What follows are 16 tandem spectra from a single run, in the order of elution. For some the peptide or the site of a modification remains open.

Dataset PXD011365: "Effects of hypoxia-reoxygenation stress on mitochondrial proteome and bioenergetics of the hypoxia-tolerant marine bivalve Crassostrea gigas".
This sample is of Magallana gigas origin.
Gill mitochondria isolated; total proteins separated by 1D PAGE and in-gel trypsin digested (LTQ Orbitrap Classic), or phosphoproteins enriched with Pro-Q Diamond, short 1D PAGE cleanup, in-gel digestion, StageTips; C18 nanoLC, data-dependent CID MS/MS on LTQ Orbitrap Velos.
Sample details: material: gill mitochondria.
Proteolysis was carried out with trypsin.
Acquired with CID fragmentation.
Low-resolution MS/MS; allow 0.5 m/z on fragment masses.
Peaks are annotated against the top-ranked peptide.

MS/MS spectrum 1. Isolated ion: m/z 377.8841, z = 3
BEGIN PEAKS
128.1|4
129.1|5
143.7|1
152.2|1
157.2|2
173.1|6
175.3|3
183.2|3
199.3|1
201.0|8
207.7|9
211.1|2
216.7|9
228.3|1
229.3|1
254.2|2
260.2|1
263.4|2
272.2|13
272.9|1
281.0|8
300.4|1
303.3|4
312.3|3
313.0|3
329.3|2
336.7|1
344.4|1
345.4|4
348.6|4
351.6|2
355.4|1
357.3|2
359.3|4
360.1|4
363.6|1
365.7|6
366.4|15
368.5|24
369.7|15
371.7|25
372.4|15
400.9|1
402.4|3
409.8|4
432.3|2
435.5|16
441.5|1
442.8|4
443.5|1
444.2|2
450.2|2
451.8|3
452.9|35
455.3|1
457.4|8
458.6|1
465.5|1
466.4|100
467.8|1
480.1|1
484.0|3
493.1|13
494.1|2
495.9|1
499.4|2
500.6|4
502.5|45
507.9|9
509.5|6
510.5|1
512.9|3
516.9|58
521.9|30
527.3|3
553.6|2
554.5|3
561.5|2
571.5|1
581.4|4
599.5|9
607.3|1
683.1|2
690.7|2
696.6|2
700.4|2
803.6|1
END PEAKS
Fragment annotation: none made
Ranked matches: not identified

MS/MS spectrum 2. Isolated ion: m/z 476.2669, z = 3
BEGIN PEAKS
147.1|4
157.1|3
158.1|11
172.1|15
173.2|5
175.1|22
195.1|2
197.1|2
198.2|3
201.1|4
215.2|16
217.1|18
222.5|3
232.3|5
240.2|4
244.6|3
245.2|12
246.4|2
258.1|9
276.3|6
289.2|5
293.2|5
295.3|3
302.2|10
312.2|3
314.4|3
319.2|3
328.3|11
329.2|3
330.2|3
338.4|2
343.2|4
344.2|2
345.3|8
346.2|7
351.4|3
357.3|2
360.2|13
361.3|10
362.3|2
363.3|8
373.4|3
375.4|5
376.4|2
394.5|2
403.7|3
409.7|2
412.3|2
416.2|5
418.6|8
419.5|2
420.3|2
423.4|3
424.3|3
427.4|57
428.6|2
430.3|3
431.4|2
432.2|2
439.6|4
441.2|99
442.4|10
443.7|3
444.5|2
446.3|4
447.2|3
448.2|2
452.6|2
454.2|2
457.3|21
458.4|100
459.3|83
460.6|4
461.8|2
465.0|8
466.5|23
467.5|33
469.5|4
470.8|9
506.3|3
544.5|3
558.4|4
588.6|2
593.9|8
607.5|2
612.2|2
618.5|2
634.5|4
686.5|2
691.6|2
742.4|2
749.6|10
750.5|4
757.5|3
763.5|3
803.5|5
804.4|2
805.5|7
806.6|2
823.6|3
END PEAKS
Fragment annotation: none made
Ranked matches: no confident match

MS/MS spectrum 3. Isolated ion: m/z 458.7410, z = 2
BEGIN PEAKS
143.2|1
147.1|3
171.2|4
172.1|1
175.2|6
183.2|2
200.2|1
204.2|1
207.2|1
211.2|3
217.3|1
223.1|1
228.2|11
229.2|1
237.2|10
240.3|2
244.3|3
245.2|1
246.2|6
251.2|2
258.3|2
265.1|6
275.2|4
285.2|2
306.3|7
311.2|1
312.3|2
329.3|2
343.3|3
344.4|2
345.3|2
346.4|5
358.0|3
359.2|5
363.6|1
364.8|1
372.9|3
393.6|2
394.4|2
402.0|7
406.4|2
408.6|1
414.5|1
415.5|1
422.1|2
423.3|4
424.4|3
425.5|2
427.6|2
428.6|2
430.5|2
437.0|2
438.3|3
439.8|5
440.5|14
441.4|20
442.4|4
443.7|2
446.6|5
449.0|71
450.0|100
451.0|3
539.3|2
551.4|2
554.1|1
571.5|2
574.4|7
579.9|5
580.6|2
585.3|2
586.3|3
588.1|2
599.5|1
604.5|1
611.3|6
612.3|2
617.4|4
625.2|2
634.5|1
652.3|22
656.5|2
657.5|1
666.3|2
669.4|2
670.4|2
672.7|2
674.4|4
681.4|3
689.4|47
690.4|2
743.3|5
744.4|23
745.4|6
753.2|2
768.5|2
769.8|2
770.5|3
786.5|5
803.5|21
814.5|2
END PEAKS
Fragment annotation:
147.1 y1
211.2 b2-NH3
228.2 b2
275.2 y2
343.3 b3
346.4 y3
441.4 y4-H2O or b4-NH3
450.0 p-H2O(2+)
574.4 y5
689.4 y6
690.4 y6 isotope
770.5 b7
803.5 y7
Ranked matches: {"INDDLAQK": "moderate, 65%", "another sequence or form": "very low, 35%"}

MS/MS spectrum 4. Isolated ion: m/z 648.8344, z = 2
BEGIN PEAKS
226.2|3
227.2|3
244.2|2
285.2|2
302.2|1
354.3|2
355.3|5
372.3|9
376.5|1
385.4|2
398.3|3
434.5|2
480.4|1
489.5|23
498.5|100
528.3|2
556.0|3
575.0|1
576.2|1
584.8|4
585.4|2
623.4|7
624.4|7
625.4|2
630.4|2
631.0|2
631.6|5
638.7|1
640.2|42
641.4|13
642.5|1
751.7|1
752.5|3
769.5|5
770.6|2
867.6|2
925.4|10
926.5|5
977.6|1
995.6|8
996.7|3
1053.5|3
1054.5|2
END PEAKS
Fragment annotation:
226.2 y2-H2O
244.2 y2
302.2 b2
354.3 y3-H2O
355.3 y3-NH3
372.3 y3
489.5 y9-H2O(2+)
498.5 y9(2+)
556.0 y10(2+)
623.4 y6-H2O
624.4 y6-NH3
625.4 y6-NH3 isotope
640.2 p-H2O(2+)
641.4 y6
642.5 y6 isotope
752.5 y7-NH3
769.5 y7
770.6 y7 isotope
925.4 b8
926.5 b8 isotope
995.6 y9
996.7 y9 isotope
1053.5 b9
1054.5 b9 isotope
Ranked matches: {"WDPEKPGDKPK": "very high, 99%"}
Mods: none | Calculated monoisotopic mass: 1295.6510 Da | Precursor error: +2.5 ppm | Matched intensity: 87% | Backbone bonds with an ion: 6 of 10 | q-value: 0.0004 | Stretches of unproven order: P3-E4, P6-D8, P10-K11

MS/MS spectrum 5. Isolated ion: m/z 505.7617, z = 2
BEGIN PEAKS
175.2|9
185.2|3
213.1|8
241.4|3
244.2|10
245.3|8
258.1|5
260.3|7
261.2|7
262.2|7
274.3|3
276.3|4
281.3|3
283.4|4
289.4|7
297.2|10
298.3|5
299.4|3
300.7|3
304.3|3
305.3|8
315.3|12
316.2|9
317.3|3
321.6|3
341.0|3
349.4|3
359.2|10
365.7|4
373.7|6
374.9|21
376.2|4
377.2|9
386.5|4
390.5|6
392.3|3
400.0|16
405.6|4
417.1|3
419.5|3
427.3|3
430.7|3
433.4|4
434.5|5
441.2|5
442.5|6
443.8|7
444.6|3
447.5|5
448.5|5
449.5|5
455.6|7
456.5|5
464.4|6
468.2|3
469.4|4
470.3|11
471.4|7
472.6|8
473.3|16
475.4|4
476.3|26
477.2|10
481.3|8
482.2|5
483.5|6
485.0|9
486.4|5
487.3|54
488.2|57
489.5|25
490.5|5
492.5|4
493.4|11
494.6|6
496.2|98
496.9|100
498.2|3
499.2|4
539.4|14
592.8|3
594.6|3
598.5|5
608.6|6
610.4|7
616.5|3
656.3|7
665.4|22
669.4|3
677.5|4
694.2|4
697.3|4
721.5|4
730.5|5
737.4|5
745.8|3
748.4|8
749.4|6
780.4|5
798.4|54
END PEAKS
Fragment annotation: none made
Ranked matches: unidentified

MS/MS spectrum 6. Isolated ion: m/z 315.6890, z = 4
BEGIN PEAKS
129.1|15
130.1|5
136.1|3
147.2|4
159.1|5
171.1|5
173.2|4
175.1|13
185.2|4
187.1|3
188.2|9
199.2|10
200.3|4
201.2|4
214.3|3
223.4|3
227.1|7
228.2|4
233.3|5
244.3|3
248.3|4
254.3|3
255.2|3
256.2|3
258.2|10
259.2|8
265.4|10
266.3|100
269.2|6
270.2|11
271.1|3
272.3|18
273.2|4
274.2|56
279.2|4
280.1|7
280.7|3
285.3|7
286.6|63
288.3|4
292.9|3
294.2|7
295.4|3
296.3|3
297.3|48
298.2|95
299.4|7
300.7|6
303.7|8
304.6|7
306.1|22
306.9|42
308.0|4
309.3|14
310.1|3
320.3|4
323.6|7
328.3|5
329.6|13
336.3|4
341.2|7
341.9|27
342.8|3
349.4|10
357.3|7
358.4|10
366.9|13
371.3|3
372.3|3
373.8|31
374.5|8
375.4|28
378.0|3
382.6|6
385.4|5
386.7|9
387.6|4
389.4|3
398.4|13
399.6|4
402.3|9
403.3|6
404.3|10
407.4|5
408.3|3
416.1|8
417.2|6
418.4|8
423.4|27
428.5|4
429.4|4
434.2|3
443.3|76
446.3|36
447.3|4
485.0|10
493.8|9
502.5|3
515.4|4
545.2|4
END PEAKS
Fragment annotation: none made
Ranked matches: no reliable match

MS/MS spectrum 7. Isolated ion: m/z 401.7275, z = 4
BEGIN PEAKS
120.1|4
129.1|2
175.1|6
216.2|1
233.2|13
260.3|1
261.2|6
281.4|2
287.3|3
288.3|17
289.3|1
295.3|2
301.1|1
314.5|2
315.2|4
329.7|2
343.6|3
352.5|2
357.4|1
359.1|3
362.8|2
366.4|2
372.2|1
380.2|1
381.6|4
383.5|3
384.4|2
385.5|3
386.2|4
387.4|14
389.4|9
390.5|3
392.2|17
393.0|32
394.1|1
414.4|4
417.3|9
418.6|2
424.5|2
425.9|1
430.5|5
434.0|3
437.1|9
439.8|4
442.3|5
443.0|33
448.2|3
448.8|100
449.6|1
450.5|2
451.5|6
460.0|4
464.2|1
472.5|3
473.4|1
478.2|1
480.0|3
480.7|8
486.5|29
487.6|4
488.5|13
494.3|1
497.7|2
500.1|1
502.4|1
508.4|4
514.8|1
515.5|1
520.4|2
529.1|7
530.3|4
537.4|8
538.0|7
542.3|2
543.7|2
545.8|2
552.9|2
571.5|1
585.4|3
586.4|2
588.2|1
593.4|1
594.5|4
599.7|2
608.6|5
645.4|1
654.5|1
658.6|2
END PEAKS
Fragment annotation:
175.1 y1
233.2 a2
261.2 b2
288.3 y2
387.4 y6(2+)
389.4 b3
390.5 b3 isotope
417.3 y3
448.8 y11(3+)
486.5 y12(3+)
508.4 y8(2+)
Ranked matches: {"FIKEANQKDIEIR": "very high, 99%"}
Mods: none | Calculated monoisotopic mass: 1602.8730 Da | Precursor error: +4.9 ppm | Matched intensity: 42% | Backbone bonds with an ion: 8 of 12 | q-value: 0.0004 | Stretches of unproven order: E4-A5, N6-Q7, K8-I10

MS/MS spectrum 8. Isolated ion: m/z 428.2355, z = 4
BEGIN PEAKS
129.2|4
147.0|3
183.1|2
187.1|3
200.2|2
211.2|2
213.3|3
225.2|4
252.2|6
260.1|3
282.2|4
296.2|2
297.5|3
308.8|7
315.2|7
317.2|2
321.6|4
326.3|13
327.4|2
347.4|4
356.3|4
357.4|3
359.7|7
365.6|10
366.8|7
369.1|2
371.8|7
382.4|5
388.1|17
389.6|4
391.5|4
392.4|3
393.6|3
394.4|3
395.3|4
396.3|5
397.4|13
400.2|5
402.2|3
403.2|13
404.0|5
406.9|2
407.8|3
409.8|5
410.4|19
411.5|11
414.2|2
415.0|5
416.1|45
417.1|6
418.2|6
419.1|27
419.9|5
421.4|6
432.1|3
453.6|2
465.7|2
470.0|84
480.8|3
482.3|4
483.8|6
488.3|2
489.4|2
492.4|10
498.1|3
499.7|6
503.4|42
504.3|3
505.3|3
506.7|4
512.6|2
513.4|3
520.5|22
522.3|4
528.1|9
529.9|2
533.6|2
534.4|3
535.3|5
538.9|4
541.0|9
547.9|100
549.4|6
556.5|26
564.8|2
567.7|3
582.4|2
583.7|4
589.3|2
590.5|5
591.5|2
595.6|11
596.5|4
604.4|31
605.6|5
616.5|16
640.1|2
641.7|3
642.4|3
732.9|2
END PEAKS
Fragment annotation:
147.0 y1
200.2 b2
317.2 y3
365.6 b11(3+)
400.2 b4
403.2 b12(3+)
503.4 y5
504.3 y5 isotope
547.9 b11(2+)
595.6 b12-H2O(2+)
604.4 b12(2+)
616.5 y6
Ranked matches: {"AKVTGHLGSDQLADAVK": "high, 90%"}
Mods: none | Calculated monoisotopic mass: 1708.9108 Da | Precursor error: +1.2 ppm | Matched intensity: 29% | Backbone bonds with an ion: 6 of 16 | Stretches of unproven order: A1-K2, V3-T4, G5-Q11, A13-D14, A15-V16

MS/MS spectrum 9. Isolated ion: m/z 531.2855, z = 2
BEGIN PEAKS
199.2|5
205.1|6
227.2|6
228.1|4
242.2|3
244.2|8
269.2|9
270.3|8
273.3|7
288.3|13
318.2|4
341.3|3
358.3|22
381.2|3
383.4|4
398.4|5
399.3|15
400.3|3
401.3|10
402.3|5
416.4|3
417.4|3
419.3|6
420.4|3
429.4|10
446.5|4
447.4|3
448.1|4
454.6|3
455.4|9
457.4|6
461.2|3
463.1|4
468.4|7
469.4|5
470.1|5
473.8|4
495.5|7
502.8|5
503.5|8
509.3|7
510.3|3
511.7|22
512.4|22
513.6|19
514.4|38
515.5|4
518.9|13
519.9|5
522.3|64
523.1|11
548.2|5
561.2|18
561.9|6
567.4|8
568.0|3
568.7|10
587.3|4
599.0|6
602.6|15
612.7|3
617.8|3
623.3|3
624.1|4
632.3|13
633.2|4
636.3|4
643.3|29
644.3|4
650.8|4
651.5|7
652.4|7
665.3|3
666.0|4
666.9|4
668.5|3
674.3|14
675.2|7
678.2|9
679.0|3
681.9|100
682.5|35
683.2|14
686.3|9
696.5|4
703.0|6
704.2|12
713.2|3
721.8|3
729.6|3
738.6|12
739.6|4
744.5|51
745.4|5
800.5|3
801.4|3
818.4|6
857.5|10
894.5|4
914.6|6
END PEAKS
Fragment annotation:
205.1 b2
227.2 y2-NH3
244.2 y2
318.2 b3
341.3 y3-NH3
358.3 y3
401.3 b4-H2O
419.3 b4
429.4 y8(2+)
457.4 y4
514.4 y5
515.5 y5 isotope
522.3 p-H2O(2+)
548.2 b5
587.3 b6-H2O
643.3 y6
644.3 y6 isotope
686.3 b7-H2O
744.5 y7
745.4 y7 isotope
801.4 b8-NH3
818.4 b8
857.5 y8
914.6 y9
Ranked matches: {"FGLTEGVNPK": "very high, 99%"}
Mods: none | Calculated monoisotopic mass: 1060.5553 Da | Precursor error: +1.1 ppm | Matched intensity: 34% | Backbone bonds with an ion: 8 of 9 | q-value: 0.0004 | Stretches of unproven order: P9-K10

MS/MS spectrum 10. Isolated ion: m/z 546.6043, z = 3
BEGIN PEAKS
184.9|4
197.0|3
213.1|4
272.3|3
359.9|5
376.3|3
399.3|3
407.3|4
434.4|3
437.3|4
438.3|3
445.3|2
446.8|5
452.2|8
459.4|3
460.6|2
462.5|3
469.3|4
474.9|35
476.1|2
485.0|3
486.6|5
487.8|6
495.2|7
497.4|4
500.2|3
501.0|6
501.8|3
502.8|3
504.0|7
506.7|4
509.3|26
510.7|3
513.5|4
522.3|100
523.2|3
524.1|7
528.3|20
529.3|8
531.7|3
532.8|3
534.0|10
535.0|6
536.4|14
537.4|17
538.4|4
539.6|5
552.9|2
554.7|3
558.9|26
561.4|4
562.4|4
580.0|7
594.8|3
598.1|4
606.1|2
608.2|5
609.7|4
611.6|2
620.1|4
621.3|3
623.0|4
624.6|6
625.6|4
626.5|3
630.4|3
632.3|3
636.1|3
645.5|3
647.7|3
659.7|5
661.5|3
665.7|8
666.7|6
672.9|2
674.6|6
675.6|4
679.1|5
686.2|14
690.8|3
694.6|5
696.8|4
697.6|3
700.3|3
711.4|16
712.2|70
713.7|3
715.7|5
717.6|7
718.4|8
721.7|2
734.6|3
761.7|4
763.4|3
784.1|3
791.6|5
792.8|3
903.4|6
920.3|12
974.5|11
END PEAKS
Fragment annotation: none made
Ranked matches: unidentified

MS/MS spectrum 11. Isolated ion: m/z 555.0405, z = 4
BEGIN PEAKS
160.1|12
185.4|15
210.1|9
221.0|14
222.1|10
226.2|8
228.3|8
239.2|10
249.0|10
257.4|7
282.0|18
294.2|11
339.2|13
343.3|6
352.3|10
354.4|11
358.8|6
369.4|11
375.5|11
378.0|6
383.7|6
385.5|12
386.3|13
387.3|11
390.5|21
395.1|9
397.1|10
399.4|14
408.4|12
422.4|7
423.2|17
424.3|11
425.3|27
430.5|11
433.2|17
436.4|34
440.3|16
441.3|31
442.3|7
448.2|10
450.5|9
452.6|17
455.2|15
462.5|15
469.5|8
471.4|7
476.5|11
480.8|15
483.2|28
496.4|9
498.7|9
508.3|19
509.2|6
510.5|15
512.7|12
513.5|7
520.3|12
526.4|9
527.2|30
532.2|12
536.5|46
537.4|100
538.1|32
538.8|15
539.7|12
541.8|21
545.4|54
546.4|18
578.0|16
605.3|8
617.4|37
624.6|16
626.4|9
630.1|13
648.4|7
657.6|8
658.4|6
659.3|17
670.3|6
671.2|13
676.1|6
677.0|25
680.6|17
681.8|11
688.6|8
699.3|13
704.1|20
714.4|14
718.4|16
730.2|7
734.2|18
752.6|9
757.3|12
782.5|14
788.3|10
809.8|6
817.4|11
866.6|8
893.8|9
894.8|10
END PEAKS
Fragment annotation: none made
Ranked matches: no peptide assigned

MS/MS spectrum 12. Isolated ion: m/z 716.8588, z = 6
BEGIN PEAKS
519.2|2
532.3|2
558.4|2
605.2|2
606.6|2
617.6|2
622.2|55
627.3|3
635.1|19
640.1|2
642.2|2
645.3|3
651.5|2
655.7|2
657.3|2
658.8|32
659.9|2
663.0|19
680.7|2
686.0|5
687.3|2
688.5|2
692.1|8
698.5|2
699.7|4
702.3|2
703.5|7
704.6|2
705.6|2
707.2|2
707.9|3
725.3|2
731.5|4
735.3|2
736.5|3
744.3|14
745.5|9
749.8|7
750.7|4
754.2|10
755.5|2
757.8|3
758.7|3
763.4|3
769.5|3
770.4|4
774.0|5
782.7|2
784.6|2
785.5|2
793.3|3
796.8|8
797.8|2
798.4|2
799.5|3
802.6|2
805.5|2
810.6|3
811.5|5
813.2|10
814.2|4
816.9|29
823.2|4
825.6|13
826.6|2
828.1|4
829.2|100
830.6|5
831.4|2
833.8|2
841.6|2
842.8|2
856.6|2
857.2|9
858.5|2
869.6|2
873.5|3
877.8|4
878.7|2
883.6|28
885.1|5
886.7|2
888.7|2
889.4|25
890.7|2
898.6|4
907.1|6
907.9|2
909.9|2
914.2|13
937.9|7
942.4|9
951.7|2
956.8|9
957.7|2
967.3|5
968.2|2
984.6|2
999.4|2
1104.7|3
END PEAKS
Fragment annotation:
532.3 b5
645.3 b6
744.3 b7 or b14(2+)
796.8 y22(3+)
825.6 b15(2+)
829.2 y23(3+)
873.5 b8
956.8 y26(3+)
Ranked matches: {"SMVDVLVEDANKQGYYPDVTVAGDEVAHGARPKPFMVYK": "high, 85%", "another sequence or form": "very low, 15%"}
Mods: none | Calculated monoisotopic mass: 4295.1031 Da | Precursor error: +1.4 ppm | Matched intensity: 24% | Backbone bonds with an ion: 7 of 38 | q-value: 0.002 | Stretches of unproven order: S1-V5, V7-E8, D9-Q13, G14-Y15, D18-K39

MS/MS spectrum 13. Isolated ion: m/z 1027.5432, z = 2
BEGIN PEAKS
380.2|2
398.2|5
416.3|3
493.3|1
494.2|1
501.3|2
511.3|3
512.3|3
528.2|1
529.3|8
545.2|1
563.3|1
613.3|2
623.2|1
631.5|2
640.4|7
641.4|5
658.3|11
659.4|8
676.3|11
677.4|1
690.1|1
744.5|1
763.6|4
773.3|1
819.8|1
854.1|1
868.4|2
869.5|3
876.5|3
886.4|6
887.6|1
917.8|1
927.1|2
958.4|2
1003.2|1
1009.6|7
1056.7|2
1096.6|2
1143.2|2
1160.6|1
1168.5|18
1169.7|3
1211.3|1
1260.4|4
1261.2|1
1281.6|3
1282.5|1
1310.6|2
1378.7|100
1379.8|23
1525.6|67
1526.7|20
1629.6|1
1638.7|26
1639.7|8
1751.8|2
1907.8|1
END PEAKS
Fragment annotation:
398.2 b4-H2O
416.3 b4
511.3 b5-H2O
512.3 b5-NH3
529.3 b5
613.3 y5
658.3 b6-H2O
676.3 b6
677.4 b6 isotope
763.6 y13(2+)
773.3 b7
868.4 b8-H2O
869.5 b8-NH3
876.5 y15(2+)
886.4 b8
887.6 b8 isotope
927.1 y16(2+)
1096.6 b10
1168.5 y10
1169.7 y10 isotope
1281.6 y11
1282.5 y11 isotope
1310.6 b12
1378.7 y12
1379.8 y12 isotope
1525.6 y13
1526.7 y13 isotope
1638.7 y14
1639.7 y14 isotope
Ranked matches: {"NSTIIFPLPIDVMATFM(ox)K": "low, 55%", "NSTIIFPLPIDVM(ox)ATFMK": "low, 45%"}

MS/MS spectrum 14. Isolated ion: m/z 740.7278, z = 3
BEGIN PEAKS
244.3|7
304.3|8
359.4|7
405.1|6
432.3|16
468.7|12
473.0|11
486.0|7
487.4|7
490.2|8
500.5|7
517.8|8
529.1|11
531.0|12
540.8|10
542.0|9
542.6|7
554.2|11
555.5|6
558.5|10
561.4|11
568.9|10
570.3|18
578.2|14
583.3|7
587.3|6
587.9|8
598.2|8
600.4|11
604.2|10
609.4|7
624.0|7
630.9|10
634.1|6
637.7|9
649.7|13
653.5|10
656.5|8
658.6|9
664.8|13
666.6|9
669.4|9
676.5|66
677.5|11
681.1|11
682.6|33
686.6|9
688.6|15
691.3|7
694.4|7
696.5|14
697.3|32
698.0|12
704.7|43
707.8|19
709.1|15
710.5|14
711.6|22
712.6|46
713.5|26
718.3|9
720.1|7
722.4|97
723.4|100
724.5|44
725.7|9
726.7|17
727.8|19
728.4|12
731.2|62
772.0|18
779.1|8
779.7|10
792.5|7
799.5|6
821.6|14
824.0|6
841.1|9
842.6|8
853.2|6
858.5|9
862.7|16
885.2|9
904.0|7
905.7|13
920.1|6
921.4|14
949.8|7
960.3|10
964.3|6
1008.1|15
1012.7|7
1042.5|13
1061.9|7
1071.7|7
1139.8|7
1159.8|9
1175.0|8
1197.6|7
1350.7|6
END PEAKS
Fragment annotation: none made
Ranked matches: no peptide assigned

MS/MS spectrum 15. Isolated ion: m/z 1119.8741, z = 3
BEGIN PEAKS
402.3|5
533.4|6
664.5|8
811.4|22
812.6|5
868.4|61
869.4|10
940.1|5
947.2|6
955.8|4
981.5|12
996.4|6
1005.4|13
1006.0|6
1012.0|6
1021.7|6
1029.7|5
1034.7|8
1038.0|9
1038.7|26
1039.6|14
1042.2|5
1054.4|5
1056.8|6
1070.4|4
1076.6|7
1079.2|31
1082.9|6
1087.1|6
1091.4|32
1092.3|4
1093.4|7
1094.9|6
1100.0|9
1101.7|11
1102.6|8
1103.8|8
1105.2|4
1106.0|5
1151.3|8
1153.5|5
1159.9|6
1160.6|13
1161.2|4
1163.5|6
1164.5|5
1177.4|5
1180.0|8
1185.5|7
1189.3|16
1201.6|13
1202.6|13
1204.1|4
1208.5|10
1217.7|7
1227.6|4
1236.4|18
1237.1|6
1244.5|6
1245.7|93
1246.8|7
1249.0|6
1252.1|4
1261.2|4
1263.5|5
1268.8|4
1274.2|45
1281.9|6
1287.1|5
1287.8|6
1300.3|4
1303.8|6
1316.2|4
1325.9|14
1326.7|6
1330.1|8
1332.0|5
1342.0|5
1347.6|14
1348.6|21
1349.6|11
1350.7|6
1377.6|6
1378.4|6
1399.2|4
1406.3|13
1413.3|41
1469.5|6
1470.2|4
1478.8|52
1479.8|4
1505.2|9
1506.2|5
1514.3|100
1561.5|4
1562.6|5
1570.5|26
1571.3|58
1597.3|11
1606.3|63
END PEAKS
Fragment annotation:
402.3 y4
533.4 y5
664.5 y6
811.4 y7
812.6 y7 isotope
868.4 y8
869.4 y8 isotope
981.5 y9
1005.4 b19(2+)
1038.0 y29(3+) or y19-NH3(2+)
1038.7 y10
1039.6 y10 isotope
1079.2 b20(2+)
1103.8 y20(2+)
1160.6 b21(2+)
1180.0 b22-H2O(2+)
1189.3 b22(2+)
1201.6 y11
1202.6 y11 isotope
1245.7 b23(2+)
1274.2 b24(2+)
1347.6 b25(2+)
1348.6 y12
1349.6 y12 isotope
1413.3 b26(2+)
1478.8 b27(2+)
1505.2 b28-H2O(2+)
1514.3 b28(2+)
1570.5 b29(2+)
1597.3 b30-H2O(2+)
1606.3 b30(2+)
Ranked matches: {"MDMAISALFDGDLSKAEDVFYGLGFMMALAK": "very high, 99%"}
Mods: none | Calculated monoisotopic mass: 3356.5841 Da | Precursor error: +4.9 ppm | Matched intensity: 61% | Backbone bonds with an ion: 13 of 30 | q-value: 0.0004 | Stretches of unproven order: M1-G11, D12-V19

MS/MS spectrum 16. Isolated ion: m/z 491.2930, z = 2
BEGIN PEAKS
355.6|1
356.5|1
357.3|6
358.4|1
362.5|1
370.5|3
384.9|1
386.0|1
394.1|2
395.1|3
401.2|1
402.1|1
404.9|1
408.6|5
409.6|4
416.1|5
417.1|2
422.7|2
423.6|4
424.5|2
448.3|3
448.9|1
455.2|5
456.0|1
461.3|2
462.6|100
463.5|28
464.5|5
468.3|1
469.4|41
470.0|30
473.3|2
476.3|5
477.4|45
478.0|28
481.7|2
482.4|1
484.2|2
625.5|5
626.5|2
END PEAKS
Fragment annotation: none made
Ranked matches: none found